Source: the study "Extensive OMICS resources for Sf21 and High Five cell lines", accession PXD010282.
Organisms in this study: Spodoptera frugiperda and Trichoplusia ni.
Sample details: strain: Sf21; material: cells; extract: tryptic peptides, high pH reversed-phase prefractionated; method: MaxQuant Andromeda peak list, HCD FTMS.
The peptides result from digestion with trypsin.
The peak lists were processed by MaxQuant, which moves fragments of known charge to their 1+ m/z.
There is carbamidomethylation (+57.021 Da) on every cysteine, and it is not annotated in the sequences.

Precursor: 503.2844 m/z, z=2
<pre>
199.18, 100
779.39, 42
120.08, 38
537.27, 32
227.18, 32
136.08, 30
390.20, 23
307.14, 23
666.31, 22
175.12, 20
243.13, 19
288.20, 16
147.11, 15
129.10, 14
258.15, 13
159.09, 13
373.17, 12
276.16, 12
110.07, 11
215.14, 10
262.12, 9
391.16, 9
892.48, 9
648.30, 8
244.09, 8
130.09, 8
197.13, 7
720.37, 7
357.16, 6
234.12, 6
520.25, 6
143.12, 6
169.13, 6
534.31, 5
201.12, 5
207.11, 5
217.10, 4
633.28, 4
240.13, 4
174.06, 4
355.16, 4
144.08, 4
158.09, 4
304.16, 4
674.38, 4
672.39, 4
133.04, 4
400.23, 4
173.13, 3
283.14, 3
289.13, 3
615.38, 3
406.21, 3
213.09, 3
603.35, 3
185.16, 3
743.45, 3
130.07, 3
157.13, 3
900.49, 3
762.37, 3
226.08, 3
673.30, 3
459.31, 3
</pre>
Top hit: LLLEFNEK
Estimated probability: 99%
Formula: C47H76N10O14; Theoretical neutral mass: 1004.5542 Da; Precursor error: -0.0 ppm; Share of listed intensity explained: 64%; Bond coverage: 7 of 7; Source protein: Bis(5'-nucleosyl)-tetraphosphatase [asymmetrical] (LOC118265946, A0A2H1WF52); Residues: 129-136; Peptide ends: one end was not made by the enzyme; Order taken from the database: none
Ions assigned:
<pre>
199.18, 100 "a2"
779.39, 42 "y6"
120.08, 38 "imm(F)"
537.27, 32 "y4"
227.18, 32 "b2"
136.08, 30 "?"
390.20, 23 "y3"
307.14, 23 "?"
666.31, 22 "y5"
175.12, 20 "?"
243.13, 19 "LE internal"
288.20, 16 "?"
147.11, 15 "y1"
129.10, 14 "y1-H2O"
258.15, 13 "y2-H2O"
159.09, 13 "?"
373.17, 12 "y3-NH3"
276.16, 12 "y2"
110.07, 11 "?"
215.14, 10 "LE-CO internal"
262.12, 9 "FN internal"
391.16, 9 "EFN internal"
892.48, 9 "y7"
648.30, 8 "y5-H2O"
244.09, 8 "NE internal"
130.09, 8 "y1-NH3"
197.13, 7 "?"
720.37, 7 "?"
357.16, 6 "?"
234.12, 6 "FN-CO internal"
520.25, 6 "?"
143.12, 6 "?"
169.13, 6 "?"
534.31, 5 "?"
201.12, 5 "?"
207.11, 5 "?"
217.10, 4 "?"
633.28, 4 "?"
240.13, 4 "?"
174.06, 4 "?"
355.16, 4 "?"
144.08, 4 "?"
158.09, 4 "?"
304.16, 4 "?"
674.38, 4 "?"
672.39, 4 "?"
133.04, 4 "?"
400.23, 4 "?"
173.13, 3 "?"
283.14, 3 "?"
289.13, 3 "?"
615.38, 3 "?"
406.21, 3 "?"
213.09, 3 "?"
603.35, 3 "?"
185.16, 3 "?"
743.45, 3 "?"
130.07, 3 "?"
157.13, 3 "?"
900.49, 3 "?"
762.37, 3 "y6-NH3"
226.08, 3 "NE-H2O internal"
673.30, 3 "?"
459.31, 3 "?"
</pre>